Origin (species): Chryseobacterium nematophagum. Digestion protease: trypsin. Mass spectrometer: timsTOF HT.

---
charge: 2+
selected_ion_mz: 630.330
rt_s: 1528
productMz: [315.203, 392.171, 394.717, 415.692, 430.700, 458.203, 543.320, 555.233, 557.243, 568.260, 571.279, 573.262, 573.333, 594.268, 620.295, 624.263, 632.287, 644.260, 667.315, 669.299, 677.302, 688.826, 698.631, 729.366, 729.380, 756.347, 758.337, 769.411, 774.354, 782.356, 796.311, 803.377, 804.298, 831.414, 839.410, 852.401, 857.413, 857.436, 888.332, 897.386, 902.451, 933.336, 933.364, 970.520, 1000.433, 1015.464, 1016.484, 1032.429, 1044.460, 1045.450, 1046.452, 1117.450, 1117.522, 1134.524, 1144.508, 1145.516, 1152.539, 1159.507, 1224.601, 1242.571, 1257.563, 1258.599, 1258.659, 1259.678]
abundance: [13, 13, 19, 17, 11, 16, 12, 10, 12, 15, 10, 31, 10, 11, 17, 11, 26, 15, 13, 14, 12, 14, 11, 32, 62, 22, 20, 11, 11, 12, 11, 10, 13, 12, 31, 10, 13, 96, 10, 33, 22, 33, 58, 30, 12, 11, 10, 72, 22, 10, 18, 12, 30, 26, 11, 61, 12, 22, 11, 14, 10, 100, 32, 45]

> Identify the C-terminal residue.
Lysine, written K.

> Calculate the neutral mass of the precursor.
Mass (neutral) 1258.645 Da, computed as (m/z − 1.00728) × 2.

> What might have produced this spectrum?
#1 TSTIQGEDIAPK | 99%

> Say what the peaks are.
315.203  y3+
543.320  y5+
729.380  y7+
857.436  y8+
970.520  y9+
1016.484  b10+
571.279  b6-NH3+

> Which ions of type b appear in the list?
b10.

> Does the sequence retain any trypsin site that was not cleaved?
No missed sites.

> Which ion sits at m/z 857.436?
The ion at m/z 857.436 is y8+, corresponding to the last 8 residues (QGEDIAPK), charge 1+.